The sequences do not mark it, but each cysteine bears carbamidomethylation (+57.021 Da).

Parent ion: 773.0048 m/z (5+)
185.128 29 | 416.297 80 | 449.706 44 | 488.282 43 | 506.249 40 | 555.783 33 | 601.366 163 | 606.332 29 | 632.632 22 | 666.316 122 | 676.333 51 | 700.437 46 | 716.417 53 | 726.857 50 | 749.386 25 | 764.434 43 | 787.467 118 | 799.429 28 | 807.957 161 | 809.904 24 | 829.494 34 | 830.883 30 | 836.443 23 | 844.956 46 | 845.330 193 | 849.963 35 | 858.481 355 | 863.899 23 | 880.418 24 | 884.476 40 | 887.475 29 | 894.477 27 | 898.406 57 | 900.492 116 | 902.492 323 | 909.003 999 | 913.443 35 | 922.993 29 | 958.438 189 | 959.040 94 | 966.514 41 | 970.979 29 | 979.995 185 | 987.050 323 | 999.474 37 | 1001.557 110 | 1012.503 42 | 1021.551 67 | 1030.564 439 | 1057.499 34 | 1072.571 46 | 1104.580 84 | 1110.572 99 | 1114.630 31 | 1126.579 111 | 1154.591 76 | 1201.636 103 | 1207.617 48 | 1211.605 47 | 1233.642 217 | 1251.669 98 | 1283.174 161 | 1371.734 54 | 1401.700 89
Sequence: LATPTYGDLNHLVSATM[Oxidation]SGVTTSLRFPGQLNADLRK
Est. probability: 90%
Backbone bonds with an ion: 12 of 35
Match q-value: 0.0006
Source protein: Tubulin beta-3 chain (TUBB3, Q2T9S0)
Protein positions: 217-252
Residues the ladder does not order: L1-A2, T3-T5, Y6-L12, S14-M17, G19-V20, L24-Q29, L30-D33, L34-K36
Peaks accounted for:
185.128 29 <b2+> | 416.297 80 <y3+> | 449.706 44 <?> | 488.282 43 <?> | 506.249 40 <?> | 555.783 33 <?> | 601.366 163 <?> | 606.332 29 <?> | 632.632 22 <?> | 666.316 122 <?> | 676.333 51 <?> | 700.437 46 <?> | 716.417 53 <?> | 726.857 50 <?> | 749.386 25 <?> | 764.434 43 <y13++> | 787.467 118 <?> | 799.429 28 <?> | 807.957 161 <y14++> | 809.904 24 <?> | 829.494 34 <y7+> | 830.883 30 <?> | 836.443 23 <?> | 844.956 46 <?> | 845.330 193 <?> | 849.963 35 <y15-NH3++> | 858.481 355 <y15++> | 863.899 23 <?> | 880.418 24 <?> | 884.476 40 <?> | 887.475 29 <?> | 894.477 27 <?> | 898.406 57 <?> | 900.492 116 <y16-NH3++> | 902.492 323 <?> | 909.003 999 <y16++> | 913.443 35 <?> | 922.993 29 <?> | 958.438 189 <?> | 959.040 94 <?> | 966.514 41 <?> | 970.979 29 <?> | 979.995 185 <?> | 987.050 323 <y18++> | 999.474 37 <?> | 1001.557 110 <?> | 1012.503 42 <?> | 1021.551 67 <y19-H2O++> | 1030.564 439 <y19++> | 1057.499 34 <?> | 1072.571 46 <?> | 1104.580 84 <?> | 1110.572 99 <?> | 1114.630 31 <?> | 1126.579 111 <y31+++> | 1154.591 76 <?> | 1201.636 103 <y23-CH4SO++> | 1207.617 48 <?> | 1211.605 47 <?> | 1233.642 217 <y23++> | 1251.669 98 <?> | 1283.174 161 <y24++> | 1371.734 54 <?> | 1401.700 89 <?>

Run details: The sample was obtained from Bos taurus. Recorded for this sample: material: purified brain tubulin; treatment: none (purified tubulin). The protease used was trypsin. Data were collected on Q Exactive HF.